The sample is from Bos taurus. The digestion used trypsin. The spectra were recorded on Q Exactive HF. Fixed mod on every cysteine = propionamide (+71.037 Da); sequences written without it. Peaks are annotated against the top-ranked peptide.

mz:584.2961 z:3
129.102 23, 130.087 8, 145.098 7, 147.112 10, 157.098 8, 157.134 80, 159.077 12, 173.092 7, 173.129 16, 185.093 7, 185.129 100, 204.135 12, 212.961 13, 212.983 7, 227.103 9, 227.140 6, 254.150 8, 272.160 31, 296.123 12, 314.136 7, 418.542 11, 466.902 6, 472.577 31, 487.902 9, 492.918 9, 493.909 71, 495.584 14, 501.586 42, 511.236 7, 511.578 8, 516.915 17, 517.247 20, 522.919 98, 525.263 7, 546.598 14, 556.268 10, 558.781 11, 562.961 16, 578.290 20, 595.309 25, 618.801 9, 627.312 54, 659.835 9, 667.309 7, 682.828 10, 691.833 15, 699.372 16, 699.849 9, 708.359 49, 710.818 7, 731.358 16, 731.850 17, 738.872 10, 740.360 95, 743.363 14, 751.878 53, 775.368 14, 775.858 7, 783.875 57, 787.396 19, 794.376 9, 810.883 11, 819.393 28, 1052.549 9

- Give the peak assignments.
  y1+: 147.112
y2+: 204.135
y7+: 699.372
y10++: 558.781
y11++: 627.312
y12++: 691.833
y13++: 740.360
y13+++: 493.909
y14++: 783.875
y14+++: 522.919
y15++: 819.393
y15+++: 546.598
b2+: 185.129
b3+: 272.160
y1-H2O+: 129.102
y1-NH3+: 130.087
y11-CH4SO++: 595.309
y11-NH3++: 618.801
y12-CH4SO++: 659.835
y12-H2O++: 682.828
y13-CH4SO++: 708.359
y13-H2O++: 731.358
y13-NH3++: 731.850
y14-CH4SO++: 751.878
y14-NH3++: 775.368
y15-CH4SO++: 787.396
y15-NH3++: 810.883
b3-H2O+: 254.150
b15-NH3++: 794.376
a2+: 157.134
prec-CH4SO+++: 562.961
prec-H2O+++: 578.290
internal SP-CO: 157.098
internal AS: 159.077
internal SP: 185.093
internal PE: 227.103
internal SPE-H2O: 296.123
internal SPE: 314.136

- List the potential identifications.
  LASPEHM[Oxidation]NRPINGNGK
Match probability: 0.99